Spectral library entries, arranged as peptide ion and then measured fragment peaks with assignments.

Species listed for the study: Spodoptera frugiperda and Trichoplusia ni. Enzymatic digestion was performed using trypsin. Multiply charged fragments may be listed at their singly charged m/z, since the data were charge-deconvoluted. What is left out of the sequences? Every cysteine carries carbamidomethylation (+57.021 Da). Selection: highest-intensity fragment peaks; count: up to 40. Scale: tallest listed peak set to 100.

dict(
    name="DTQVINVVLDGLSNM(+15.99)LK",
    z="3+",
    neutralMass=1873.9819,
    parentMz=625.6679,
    data=[(120.081, 8), (187.144, 47), (189.087, 5, "a2"), (199.072, 5, "b2-H2O"), (201.088, 5), (215.139, 19), (228.135, 6, "internal-QV"), (229.119, 4, "internal-LD"), (286.177, 4), (327.132, 8, "b3-H2O"), (327.202, 6, "internal-VIN"), (345.140, 12, "b3"), (361.218, 9), (395.193, 6), (426.272, 5, "internal-VINV"), (444.210, 22, "b4"), (521.277, 7, "y4"), (544.311, 9, "y5-CH4SO"), (557.293, 11, "b5"), (604.304, 4), (605.306, 5), (608.307, 28, "y5"), (671.335, 13, "b6"), (714.415, 13, "y7-CH4SO"), (720.339, 6), (721.384, 6, "y6"), (753.379, 7, "b7-NH3"), (770.407, 32, "b7"), (778.414, 28, "y7"), (829.442, 21, "y8-CH4SO"), (834.354, 6), (835.362, 18), (869.472, 5, "b8"), (893.439, 42, "y8"), (942.525, 20, "y9-CH4SO"), (963.398, 5), (964.404, 27), (1006.524, 39, "y9"), (1035.442, 100), (1105.588, 8, "y10")]
)
Match probability: 99%

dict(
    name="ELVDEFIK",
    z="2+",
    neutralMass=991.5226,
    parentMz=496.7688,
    data=[(120.081, 2, "imm. F"), (129.066, 2), (129.102, 4, "y1-H2O"), (130.087, 6, "y1-NH3"), (141.066, 2), (147.113, 17, "y1"), (185.165, 2), (187.109, 2, "internal-VD-CO"), (197.129, 31), (215.104, 9, "internal-VD"), (215.139, 40, "a2"), (225.124, 7, "b2-H2O"), (233.165, 2), (243.134, 10, "b2"), (245.077, 15, "internal-DE"), (260.197, 14, "y2"), (277.119, 3, "internal-EF"), (296.198, 4), (324.192, 4, "b3-H2O"), (344.146, 12, "internal-VDE"), (392.146, 23, "internal-DEF"), (407.266, 15, "y3"), (439.220, 5, "b4-H2O"), (463.220, 4), (491.215, 11, "internal-VDEF"), (505.232, 4, "internal-DEFI"), (518.298, 7, "y4-H2O"), (536.309, 25, "y4"), (568.261, 4, "b5-H2O"), (599.295, 7), (604.296, 3), (633.328, 4, "y5-H2O"), (651.336, 100, "y5"), (661.323, 2), (736.353, 11), (750.405, 78, "y6"), (849.438, 3), (863.497, 3, "y7"), (1047.540, 16), (1146.611, 3)]
)
Match probability: 99%

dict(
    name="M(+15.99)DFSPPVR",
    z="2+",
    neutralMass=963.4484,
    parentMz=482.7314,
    data=[(120.081, 40, "imm. F"), (129.103, 14), (130.065, 11), (136.076, 9), (147.113, 15), (175.087, 13), (175.119, 16, "y1"), (178.212, 7), (199.072, 9, "b2-CH4SO"), (199.108, 28), (207.113, 11, "internal-FS-CO"), (217.065, 13), (217.097, 12, "internal-FS-H2O"), (227.102, 23), (230.150, 7), (234.124, 46), (234.650, 16, "y4^2+"), (235.108, 12, "internal-FS"), (248.161, 29), (260.197, 16), (263.070, 41, "b2"), (318.146, 10), (346.138, 11, "b3-CH4SO"), (355.160, 7), (371.242, 16, "y3"), (410.137, 15, "b3"), (414.207, 11), (450.734, 14, "precursor-CH4SO^2+"), (451.271, 12, "y4-NH3"), (464.250, 9), (468.294, 98, "y4"), (550.296, 7), (555.325, 87, "y5"), (700.317, 15), (702.394, 66, "y6"), (704.345, 9), (817.420, 35, "y7"), (827.401, 27), (959.503, 100), (1070.539, 13)]
)
Match probability: 99%

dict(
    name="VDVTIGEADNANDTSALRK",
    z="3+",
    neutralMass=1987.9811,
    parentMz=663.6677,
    data=[(129.103, 5, "y1-H2O"), (147.113, 3, "y1"), (187.071, 11, "internal-GE"), (187.107, 12, "a2"), (187.144, 16, "internal-TI-CO"), (201.123, 10, "internal-VT"), (215.103, 24, "b2"), (215.139, 3, "internal-TI"), (261.156, 12), (281.925, 3), (298.140, 4, "internal-DVT-H2O"), (314.171, 10, "b3"), (316.152, 5, "internal-DVT"), (359.170, 4), (381.197, 3), (397.210, 20, "b4-H2O"), (415.217, 6, "b4"), (488.247, 5), (505.278, 40), (554.162, 3), (602.804, 4, "y11^2+"), (645.335, 26), (675.410, 19, "y6"), (722.345, 5, "y14-H2O^2+"), (790.443, 6, "y7"), (904.485, 23, "y8"), (945.454, 6, "y18^2+"), (945.975, 4), (975.518, 15, "y9"), (976.536, 4), (1089.569, 19, "y10"), (1204.593, 12, "y11"), (1275.610, 6), (1275.635, 9, "y12"), (1461.683, 12), (1461.695, 100, "y14"), (1574.781, 34, "y15"), (1675.828, 33, "y16"), (1774.887, 10, "y17"), (1989.696, 10)]
)
Match probability: 99%